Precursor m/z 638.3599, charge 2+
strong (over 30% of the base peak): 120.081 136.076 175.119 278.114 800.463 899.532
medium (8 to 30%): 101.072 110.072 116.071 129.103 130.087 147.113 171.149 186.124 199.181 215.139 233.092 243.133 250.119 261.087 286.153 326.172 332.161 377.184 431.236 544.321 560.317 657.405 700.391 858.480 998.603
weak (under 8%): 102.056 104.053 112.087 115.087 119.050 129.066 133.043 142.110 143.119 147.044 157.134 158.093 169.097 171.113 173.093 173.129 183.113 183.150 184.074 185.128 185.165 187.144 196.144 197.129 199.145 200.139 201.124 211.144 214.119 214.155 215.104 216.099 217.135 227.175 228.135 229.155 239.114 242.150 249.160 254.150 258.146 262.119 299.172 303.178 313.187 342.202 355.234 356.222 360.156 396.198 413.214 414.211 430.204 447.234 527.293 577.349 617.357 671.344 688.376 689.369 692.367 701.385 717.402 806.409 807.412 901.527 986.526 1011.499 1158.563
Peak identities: imm. Q at 101.072, imm. R-NH3 at 112.087, imm. Y at 136.076, y1-NH3 at 158.093, int(VV-CO) at 171.149, y1 at 175.119, int(NV-CO) at 186.124, int(VV) at 199.145, int(IL-CO) at 199.181, int(NV) at 214.119, int(LQ-CO) at 214.155, int(VE(+14.02)-CO) at 215.139, int(IL) at 227.175, int(LQ) at 242.150, int(VE(+14.02)) at 243.133, a2 at 250.119, b2-NH3 at 261.087, b2 at 278.114, y2-NH3 at 286.153, y2 at 303.178, int(NVV) at 313.187, int(VVE(+14.02)) at 342.202, int(ILQ) at 355.234, b3-NH3 at 360.156, b3 at 377.184, y3-NH3 at 414.211, y3 at 431.236, y4-NH3 at 527.293, y4 at 544.321, y5 at 657.405, y6 at 800.463, y7 at 899.532, y8 at 998.603
Hits: {"YNVVE(+14.02)ILQQR": 0.90}
Modifications: methylation on E5 | Elemental formula: C57H94N16O17 | Error: +5.5 ppm | Bonds covered: 8 of 9 | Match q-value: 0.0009 | Protein: Plasma membrane ATPase (pma-1, P07038) | Measured neutral mass: 1274.705 Da

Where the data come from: Derived from Neurospora crassa. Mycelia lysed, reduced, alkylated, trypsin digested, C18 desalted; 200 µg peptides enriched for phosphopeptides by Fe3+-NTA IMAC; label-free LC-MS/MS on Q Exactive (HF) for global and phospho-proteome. Sample conditions: strain: FGSC 2489; genotype: wild type; medium: Vogel's salts, pre-grown on 2% sucrose; treatment: D-galacturonic acid + L-rhamnose; dose: 1 mM each; time: 2 minute. Proteins were proteolysed with trypsin.